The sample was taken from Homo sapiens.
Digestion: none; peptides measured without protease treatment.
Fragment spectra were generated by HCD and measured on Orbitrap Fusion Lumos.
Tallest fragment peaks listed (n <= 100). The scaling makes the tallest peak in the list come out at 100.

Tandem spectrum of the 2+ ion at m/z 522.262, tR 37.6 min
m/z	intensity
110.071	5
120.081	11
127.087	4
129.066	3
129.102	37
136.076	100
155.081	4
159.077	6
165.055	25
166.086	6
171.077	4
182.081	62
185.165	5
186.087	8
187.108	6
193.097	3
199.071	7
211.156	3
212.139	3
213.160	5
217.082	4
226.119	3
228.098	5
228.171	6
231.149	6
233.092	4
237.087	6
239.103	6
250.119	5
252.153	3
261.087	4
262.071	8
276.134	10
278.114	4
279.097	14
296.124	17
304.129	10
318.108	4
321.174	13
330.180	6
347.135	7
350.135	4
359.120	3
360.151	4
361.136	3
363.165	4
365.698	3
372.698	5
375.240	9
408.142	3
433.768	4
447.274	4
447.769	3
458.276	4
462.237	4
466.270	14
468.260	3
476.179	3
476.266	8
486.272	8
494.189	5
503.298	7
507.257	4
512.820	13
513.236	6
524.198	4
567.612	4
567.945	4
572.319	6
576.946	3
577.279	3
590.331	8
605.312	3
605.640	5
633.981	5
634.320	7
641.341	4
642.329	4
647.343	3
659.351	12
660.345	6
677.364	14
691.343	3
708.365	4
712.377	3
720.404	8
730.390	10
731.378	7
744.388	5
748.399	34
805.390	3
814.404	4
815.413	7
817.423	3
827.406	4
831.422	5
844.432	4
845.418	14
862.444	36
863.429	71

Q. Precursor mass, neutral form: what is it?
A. Applying (m/z − 1.00728) × 2 yields 1042.509 Da.

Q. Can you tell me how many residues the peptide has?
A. It has 9 residues.

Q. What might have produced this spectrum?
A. KVFQSSANY
Confidence: 99%

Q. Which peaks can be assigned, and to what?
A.
120.081,F immonium
136.076,Y immonium
159.077,internal SA
182.081,y1
186.087,internal AN
228.171,b2
252.153,b4^2
276.134,internal FQ
278.114,y2-18
279.097,y2-17
296.124,y2
330.180,b6-18^2
350.135,y3-17
360.151,internal SSAN
363.165,internal FQS
365.698,b7-18^2
375.240,b3
486.272,b4-17
503.298,b4
524.198,y5-17
572.319,b5-18
590.331,b5
659.351,b6-18
677.364,b6
720.404,a7
730.390,b7-18
731.378,b7-17
748.399,b7
844.432,b8-18
845.418,b8-17
862.444,b8
Probably mixed in: KAFDTAGNGY, charge 2, m/z 522.24; its peaks: y2 239.103, b4 462.237, b6 634.320, b7 691.343, b8 805.390